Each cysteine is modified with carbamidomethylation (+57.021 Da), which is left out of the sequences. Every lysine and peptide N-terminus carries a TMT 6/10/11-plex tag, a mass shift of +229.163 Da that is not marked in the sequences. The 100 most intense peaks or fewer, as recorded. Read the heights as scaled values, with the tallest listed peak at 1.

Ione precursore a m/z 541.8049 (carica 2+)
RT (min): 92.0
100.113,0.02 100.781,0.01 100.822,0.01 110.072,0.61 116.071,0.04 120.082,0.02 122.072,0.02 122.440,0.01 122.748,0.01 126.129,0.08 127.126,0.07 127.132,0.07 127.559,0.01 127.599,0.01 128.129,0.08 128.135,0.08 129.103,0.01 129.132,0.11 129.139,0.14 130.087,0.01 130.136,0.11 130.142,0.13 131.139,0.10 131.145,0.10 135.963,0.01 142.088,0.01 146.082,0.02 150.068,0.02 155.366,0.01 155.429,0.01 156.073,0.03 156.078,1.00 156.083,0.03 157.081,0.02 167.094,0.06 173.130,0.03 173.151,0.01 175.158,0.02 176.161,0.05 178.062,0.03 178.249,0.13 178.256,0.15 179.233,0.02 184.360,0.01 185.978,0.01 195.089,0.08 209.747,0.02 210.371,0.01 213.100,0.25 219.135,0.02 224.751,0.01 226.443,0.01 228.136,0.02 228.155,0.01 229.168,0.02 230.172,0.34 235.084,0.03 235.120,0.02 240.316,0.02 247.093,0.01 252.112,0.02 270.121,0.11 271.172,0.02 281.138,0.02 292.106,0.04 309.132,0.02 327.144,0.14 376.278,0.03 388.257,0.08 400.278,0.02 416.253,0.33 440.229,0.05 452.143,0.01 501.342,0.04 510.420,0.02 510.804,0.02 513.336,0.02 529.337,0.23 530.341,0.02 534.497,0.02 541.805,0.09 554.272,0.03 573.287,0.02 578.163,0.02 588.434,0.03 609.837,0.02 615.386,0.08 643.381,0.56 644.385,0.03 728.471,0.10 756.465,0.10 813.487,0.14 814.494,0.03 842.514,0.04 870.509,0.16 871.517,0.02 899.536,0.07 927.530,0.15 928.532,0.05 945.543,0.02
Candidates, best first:
1) WLNLGGGH, probability 99%
Mods: only the fixed ones
Chemical formula: C47[13C]4H76N13[15N]O12
Share of listed intensity explained: 82%
Backbone bonds with an ion: 7 of 7
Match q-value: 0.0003
Protein match: Carboxynorspermidine decarboxylase (Dhaf_1556, B8FP81)
Order taken from the database: none
Peaks accounted for:
* 156.08 = y1
* 110.07 = imm. H
* 643.38 = b3
* 230.17 = tag ion
* 416.25 = b1
* 213.10 = y2
* 529.34 = b2
* 870.51 = b6
* 927.53 = b7
* 327.14 = y4
* 129.14 = reporter ion
* 813.49 = b5
* 130.14 = reporter ion
* 129.13 = reporter ion
* 130.14 = reporter ion
* 270.12 = y3
* 756.47 = b4
* 728.47 = a4
* 131.14 = reporter ion
* 131.15 = reporter ion
* 541.81 = prec^2+
* 195.09 = y2-H2O
* 128.14 = reporter ion
* 126.13 = reporter ion
* 388.26 = a1
* 615.39 = a3
* 128.13 = reporter ion
* 899.54 = a7
* 127.13 = reporter ion
* 127.13 = reporter ion
* 440.23 = y5
* 928.53 = b7 isotope
* 501.34 = a2
* 842.51 = a6
* 814.49 = b5 isotope
* 644.39 = b3 isotope
* 554.27 = y6
* 530.34 = b2 isotope
* 871.52 = b6 isotope
* 252.11 = y3-H2O
* 309.13 = y4-H2O
* 157.08 = y1 isotope
* 228.14 = int LN

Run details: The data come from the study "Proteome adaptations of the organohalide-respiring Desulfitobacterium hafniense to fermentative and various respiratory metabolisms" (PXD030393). The material is from Desulfitobacterium hafniense DCB-2. Sample conditions: strain: DCB-2; material: cells; extract: OFF-Gel peptide fraction; fraction: 10. Proteins were subjected to digestion with trypsin. Fragment spectra were generated by HCD and measured on Orbitrap Fusion Lumos.